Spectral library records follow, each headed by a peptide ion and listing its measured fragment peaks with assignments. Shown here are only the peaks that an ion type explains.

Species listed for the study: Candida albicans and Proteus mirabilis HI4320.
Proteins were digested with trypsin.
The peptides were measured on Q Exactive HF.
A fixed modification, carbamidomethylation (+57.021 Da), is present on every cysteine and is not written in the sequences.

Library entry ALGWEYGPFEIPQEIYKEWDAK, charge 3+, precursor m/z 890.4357
	120.081 = 42 (imm. F)
	129.102 = 30 (y1-H2O)
	130.086 = 13 (y1-NH3)
	136.076 = 23 (imm. Y)
	147.112 = 17 (y1)
	157.133 = 51 (a2)
	159.091 = 100 (imm. W)
	185.128 = 32 (b2)
	218.150 = 23 (y2)
	242.149 = 15 (b3)
	302.150 = 24 (internal GPF)
	333.178 = 11 (y3)
	355.161 = 48 (internal PQE)
	373.152 = 17 (internal GWE)
	374.171 = 57 (internal PFE)
	400.232 = 18 (a4)
	428.226 = 9 (b4)
	431.192 = 34 (internal GPFE)
	487.258 = 14 (internal PFEI)
	631.309 = 13 (internal PQEIY)
	648.299 = 15 (y5)
	759.400 = 11 (internal PQEIYK)
	776.387 = 17 (y6)
	939.451 = 15 (y7)
	1052.553 = 10 (y8)
	1181.586 = 10 (y9)
	1406.694 = 51 (y11)
	1519.753 = 9 (y12)
P(correct): 99%

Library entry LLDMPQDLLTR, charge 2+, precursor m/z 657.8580
	175.119 = 58 (y1)
	199.181 = 87 (a2)
	227.176 = 40 (b2)
	342.203 = 94 (b3)
	502.332 = 28 (y4)
	842.461 = 100 (y7)
	1088.535 = 42 (y9)
P(correct): 99%

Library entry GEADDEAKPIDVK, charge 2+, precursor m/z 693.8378
	129.102 = 99 (y1-H2O)
	130.086 = 41 (y1-NH3)
	147.113 = 77 (y1)
	159.076 = 62 (a2)
	187.071 = 100 (b2)
	228.170 = 11 (y2-H2O)
	240.097 = 19 (b3-H2O)
	246.181 = 85 (y2)
	258.108 = 28 (b3)
	302.098 = 22 (internal ADD)
	316.114 = 13 (internal EAD)
	326.170 = 50 (internal PID)
	361.207 = 21 (y3)
	425.240 = 18 (internal PIDV)
	431.139 = 17 (internal EADD)
	454.264 = 12 (internal KPID)
	553.333 = 16 (y5-H2O)
	571.343 = 86 (y5)
	699.437 = 15 (y6)
P(correct): 99%

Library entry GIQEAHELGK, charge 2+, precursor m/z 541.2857
	129.102 = 24 (y1-H2O)
	130.086 = 12 (y1-NH3)
	143.118 = 100 (a2)
	147.113 = 14 (y1)
	171.113 = 18 (b2)
	204.134 = 26 (y2)
	299.172 = 6 (b3)
	317.217 = 12 (y3)
	320.135 = 6 (internal EAH-H2O)
	338.145 = 23 (internal EAH)
	362.183 = 6 (internal HEL-H2O)
	380.191 = 5 (internal HEL)
	446.261 = 11 (y4)
	451.230 = 5 (internal AHEL)
	466.207 = 5 (internal QEAH)
	467.188 = 11 (internal EAHE)
	583.317 = 13 (y5)
	654.356 = 12 (y6)
	783.391 = 9 (y7)
	894.437 = 9 (y8-NH3)
P(correct): 99%